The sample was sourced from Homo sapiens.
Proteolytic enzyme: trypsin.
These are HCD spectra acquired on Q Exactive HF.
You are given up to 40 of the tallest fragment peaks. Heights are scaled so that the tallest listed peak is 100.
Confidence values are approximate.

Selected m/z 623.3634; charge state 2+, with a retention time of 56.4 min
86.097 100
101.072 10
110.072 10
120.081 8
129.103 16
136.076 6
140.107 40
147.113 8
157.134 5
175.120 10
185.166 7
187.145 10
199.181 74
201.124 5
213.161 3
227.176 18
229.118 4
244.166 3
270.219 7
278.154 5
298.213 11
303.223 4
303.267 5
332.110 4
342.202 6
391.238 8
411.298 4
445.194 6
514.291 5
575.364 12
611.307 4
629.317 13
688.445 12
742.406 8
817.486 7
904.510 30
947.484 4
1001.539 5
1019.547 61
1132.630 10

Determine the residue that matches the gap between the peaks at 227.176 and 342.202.
The distance between the peaks is 115.026, which fits the residue mass of aspartate (D), 115.027.

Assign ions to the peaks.
  86.10 Imm-L/I
  129.10 y1-H2O
  147.11 y1
  199.18 a2
  201.12 int(LD-CO)
  227.18 b2
  229.12 int(LD)
  270.22 int(IK[+56.0262]-CO)
  278.15 y2
  298.21 int(IK[+56.0262])
  332.11 int(DSE)
  342.20 b3
  391.24 y3
  411.30 int(IK[+56.0262]I)
  445.19 int(LDSE)
  514.29 int(SEIK[+56.0262])
  575.36 y4
  688.45 y5
  817.49 y6
  1001.54 y8-H2O
  1019.55 y8
  1132.63 y9

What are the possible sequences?
* LLDSEIK[+56.0262]IMK | 90%

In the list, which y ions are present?
y1, y2, y3, y4, y5, y6, y8 and y9.

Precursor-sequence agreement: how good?
Error in ppm: +5.8 (calculated m/z 623.3598).

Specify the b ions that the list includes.
b2 and b3.

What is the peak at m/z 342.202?
You are looking at b3 at m/z 342.202, which corresponds to the first 3 residues (LLD), charge 1+.